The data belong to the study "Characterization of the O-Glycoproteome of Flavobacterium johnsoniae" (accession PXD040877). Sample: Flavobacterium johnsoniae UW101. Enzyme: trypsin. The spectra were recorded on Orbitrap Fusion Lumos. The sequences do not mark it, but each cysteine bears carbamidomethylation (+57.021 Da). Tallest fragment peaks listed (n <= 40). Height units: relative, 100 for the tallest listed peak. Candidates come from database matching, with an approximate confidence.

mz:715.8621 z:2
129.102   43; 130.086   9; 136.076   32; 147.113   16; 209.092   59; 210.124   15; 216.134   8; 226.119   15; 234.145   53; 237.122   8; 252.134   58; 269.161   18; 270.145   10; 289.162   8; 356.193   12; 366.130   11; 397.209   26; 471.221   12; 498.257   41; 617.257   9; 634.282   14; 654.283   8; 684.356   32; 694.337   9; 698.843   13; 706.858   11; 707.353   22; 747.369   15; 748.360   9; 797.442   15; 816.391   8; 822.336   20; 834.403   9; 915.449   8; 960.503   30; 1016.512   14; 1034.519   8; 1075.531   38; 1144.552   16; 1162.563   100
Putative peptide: (+26)-NKSDYISVTYSK 85%
Calculated monoisotopic mass: 1429.7089 Da
Assigned peaks: 1162.563 [y(10)], 252.134 [b(2)-NH3], 234.145 [y(2)], 129.102 [y(1)-H2O], 498.257 [y(4)], 1075.531 [y(9)], 684.356 [y(6)], 136.076 [imm Y], 960.503 [y(8)], 397.209 [y(3)], 707.353 [parent-NH3^2], 269.161 [b(2)], 147.113 [y(1)], 1144.552 [y(10)-H2O], 747.369 [b(6)], 797.442 [y(7)], 634.282 [b(5)], 1016.512 [b(9)-H2O], 356.193 [b(3)], 471.221 [b(4)], 366.130 [int. SDY], 706.858 [parent-H2O^2], 834.403 [b(7)], 130.086 [y(1)-NH3], 617.257 [b(5)-NH3], 816.391 [b(7)-H2O], 1034.519 [b(9)], 216.134 [y(2)-H2O], 915.449 [b(8)-H2O]